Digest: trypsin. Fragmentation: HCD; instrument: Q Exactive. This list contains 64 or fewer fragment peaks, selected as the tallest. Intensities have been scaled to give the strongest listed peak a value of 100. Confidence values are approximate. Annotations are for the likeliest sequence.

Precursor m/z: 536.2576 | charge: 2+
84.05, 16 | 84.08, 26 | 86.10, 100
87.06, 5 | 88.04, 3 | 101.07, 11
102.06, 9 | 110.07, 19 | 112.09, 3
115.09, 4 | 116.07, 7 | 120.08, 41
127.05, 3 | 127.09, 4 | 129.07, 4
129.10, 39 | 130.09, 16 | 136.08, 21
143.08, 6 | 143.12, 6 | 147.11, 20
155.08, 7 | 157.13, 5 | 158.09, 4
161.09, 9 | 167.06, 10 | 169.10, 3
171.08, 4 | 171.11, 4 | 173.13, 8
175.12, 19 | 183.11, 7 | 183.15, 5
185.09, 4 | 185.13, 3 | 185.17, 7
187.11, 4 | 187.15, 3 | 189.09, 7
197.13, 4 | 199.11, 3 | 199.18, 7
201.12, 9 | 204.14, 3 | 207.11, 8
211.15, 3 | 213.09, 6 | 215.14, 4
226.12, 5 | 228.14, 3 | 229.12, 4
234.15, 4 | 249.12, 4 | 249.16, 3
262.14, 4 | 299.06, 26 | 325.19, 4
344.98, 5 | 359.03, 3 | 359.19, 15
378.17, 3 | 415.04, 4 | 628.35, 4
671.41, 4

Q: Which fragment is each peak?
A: immonium E-H2O 84.05 | immonium K-NH3 84.08 | immonium D 88.04 | immonium E 102.06 | immonium F 120.08 | y1-H2O 129.10 | y1-NH3 130.09 | y1 147.11 | a2 161.09 | b2-H2O 171.08 | b2 189.09 | y2 262.14 | y3 359.19

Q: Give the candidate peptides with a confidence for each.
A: TSFETFPDK (almost certain)

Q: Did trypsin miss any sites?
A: None.